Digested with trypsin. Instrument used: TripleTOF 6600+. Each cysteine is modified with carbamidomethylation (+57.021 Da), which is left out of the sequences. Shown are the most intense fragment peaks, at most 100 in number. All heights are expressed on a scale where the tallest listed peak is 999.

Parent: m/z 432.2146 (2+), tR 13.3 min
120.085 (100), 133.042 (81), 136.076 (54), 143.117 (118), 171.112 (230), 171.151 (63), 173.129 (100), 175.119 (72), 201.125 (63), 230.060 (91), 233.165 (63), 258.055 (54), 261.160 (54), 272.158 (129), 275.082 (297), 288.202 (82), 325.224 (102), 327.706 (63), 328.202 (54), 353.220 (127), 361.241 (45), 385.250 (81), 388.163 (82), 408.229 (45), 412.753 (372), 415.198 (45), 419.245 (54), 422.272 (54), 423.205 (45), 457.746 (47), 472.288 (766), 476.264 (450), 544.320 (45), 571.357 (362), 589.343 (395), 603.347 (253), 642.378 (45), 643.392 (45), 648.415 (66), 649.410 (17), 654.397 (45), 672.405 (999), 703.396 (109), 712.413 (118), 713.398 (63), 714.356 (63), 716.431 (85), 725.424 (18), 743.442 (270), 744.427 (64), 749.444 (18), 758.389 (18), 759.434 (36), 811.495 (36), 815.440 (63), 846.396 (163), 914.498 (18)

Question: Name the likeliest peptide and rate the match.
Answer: {"CNLGMIR": "near certain"}

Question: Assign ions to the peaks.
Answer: y1 175.119, y2 288.202, y3 419.245, y4 476.264, y5 589.343, y6 703.396, b2 275.082, b3 388.163, b2-NH3 258.055, a1 133.042, parent-H2O²⁺ 423.205

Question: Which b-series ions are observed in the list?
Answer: b2 and b3.

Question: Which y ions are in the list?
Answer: y1, y2, y3, y4, y5 and y6.

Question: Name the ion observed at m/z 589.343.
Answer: m/z: 589.343 | Ion: y5 | Description: the last 5 residues (LGMIR), charge 1+